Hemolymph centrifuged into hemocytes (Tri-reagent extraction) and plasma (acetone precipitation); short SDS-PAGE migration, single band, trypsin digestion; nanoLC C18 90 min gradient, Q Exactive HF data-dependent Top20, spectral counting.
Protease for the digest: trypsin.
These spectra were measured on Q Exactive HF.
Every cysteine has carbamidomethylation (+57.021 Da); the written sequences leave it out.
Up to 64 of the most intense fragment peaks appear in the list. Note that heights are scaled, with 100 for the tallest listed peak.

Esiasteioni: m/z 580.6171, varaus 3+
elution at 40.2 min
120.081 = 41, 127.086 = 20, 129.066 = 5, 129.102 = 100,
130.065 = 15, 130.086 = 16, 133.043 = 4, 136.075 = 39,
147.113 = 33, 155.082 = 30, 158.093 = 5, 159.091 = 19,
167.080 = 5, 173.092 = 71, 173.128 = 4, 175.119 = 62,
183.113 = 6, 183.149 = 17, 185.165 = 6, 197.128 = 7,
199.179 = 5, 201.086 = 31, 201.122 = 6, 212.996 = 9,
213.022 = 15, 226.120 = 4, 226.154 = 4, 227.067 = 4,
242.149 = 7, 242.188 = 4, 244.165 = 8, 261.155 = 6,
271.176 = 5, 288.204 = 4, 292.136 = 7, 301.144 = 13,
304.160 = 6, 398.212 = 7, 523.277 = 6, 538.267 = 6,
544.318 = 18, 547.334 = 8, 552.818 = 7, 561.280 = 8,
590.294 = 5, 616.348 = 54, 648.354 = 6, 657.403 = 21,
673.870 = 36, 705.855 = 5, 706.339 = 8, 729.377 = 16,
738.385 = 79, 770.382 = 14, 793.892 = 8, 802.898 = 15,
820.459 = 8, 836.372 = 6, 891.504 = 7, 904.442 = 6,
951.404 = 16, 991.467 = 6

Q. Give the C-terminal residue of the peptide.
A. R (arginine).

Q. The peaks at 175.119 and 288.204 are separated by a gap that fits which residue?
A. For a gap of 113.085, the match is leucine or isoleucine (L/I), with residue mass 113.084.

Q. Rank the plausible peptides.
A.
* AEEDTM(+15.99)RAYLQQIR: very high

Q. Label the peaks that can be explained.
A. {"175.12": "y1", "288.20": "y2", "544.32": "y4", "657.40": "y5", "820.46": "y6", "891.50": "y7", "648.35": "y10++", "705.86": "y11++", "770.38": "y12++", "201.09": "b2", "158.09": "y1-NH3", "271.18": "y2-NH3", "616.35": "y10-CH4SO++", "738.39": "y12-CH4SO++", "173.09": "a2", "136.08": "immonium Y"}

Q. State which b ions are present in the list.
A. b2.

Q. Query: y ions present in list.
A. y1, y2, y4, y5, y6, y7, y10, y11 and y12.